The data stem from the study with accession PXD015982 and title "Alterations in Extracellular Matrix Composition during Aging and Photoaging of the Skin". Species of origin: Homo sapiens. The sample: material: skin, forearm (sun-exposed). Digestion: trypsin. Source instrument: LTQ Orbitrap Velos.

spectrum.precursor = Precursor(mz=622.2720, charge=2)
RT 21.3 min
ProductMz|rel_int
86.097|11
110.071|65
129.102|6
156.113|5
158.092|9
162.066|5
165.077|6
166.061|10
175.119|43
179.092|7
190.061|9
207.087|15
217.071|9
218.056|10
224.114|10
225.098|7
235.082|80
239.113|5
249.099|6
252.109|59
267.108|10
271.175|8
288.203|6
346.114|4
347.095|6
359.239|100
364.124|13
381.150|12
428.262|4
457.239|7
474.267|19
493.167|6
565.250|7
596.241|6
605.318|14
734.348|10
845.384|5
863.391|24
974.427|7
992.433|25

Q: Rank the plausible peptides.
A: NHEEEMN(+0.98)ALR (confidence 0.99)

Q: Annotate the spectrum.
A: y3 = 359.239; b2-NH3 = 235.082; imm. H = 110.071; b2 = 252.109; y1 = 175.119; y8 = 992.433; y7 = 863.391; y4 = 474.267; b3-NH3 = 364.124; b3 = 381.150; imm. L/I = 86.097; y6 = 734.348; internal HE = 267.108; a2 = 224.114; y1-NH3 = 158.092; y2-NH3 = 271.175; y8-H2O = 974.427; y4-NH3 = 457.239; y9++ = 565.250; internal HE-H2O = 249.099; b4-NH3 = 493.167; y2 = 288.203; y7-H2O = 845.384; internal HE-CO = 239.113

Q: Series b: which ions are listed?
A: b2 and b3.

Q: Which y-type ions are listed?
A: y1, y2, y3, y4, y6, y7, y8 and y9.

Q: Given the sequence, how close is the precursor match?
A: Calculated m/z 622.2722 implies an error of -0.4 ppm.

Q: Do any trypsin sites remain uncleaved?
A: None.